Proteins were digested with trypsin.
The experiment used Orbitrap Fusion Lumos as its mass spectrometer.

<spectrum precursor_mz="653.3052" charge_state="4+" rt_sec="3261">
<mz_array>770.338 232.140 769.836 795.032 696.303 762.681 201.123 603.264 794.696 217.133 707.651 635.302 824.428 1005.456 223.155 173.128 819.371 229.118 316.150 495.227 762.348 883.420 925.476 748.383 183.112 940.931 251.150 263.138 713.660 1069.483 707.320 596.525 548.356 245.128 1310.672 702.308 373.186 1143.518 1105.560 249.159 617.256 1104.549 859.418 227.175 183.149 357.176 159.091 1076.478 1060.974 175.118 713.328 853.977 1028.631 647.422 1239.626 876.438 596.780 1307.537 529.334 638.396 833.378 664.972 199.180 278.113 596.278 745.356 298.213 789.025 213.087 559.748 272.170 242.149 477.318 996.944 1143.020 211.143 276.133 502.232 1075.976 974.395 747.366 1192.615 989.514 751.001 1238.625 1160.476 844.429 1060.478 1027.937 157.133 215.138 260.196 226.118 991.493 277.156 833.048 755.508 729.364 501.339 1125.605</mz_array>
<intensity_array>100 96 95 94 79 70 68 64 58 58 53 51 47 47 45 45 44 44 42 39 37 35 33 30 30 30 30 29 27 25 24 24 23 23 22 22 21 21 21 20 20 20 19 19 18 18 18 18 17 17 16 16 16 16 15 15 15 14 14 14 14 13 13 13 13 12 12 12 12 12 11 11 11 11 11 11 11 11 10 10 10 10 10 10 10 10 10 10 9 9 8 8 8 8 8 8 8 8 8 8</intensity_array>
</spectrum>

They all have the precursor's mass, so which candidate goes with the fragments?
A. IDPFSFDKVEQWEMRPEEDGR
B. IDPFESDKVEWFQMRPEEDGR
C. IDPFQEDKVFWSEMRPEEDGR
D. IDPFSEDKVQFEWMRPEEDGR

Choice C, IDPFQEDKVFWSEMRPEEDGR. How many b and y ions match? 13 for A, 12 for B, 19 for C and 11 for D.

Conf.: very strong, 99%
What each peak is: 770.338 = y12^2+i | 232.140 = y2 | 769.836 = y12^2 | 795.032 = y19^3+i | 696.303 = y11^2 | 762.681 = y18^3+i | 201.123 = a2 | 603.264 = y10^2 | 794.696 = y19^3 | 1005.456 = y16^2 | 819.371 = y13^2 | 229.118 = b2 | 495.227 = y8^2 | 762.348 = y18^3 | 883.420 = y14^2 | 940.931 = y15^2 | 713.660 = y17^3+i | 1069.483 = y17^2 | 596.525 = y19^4+i | 702.308 = y6 | 373.186 = internal-PFQ | 1143.518 = y18^2+i | 617.256 = internal-PFQED | 159.091 = Imm-W | 1060.974 = y17-NH3^2 | 175.118 = y1 | 713.328 = y17^3 | 596.780 = y19^4+2i | 833.378 = y20^3+i | 596.278 = y19^4 | 745.356 = internal-PFQEDK | 559.748 = y9^2 | 996.944 = y16-NH3^2 | 1143.020 = y18^2 | 502.232 = internal-PFQE | 1060.478 = y17-H2O^2 | 833.048 = y20^3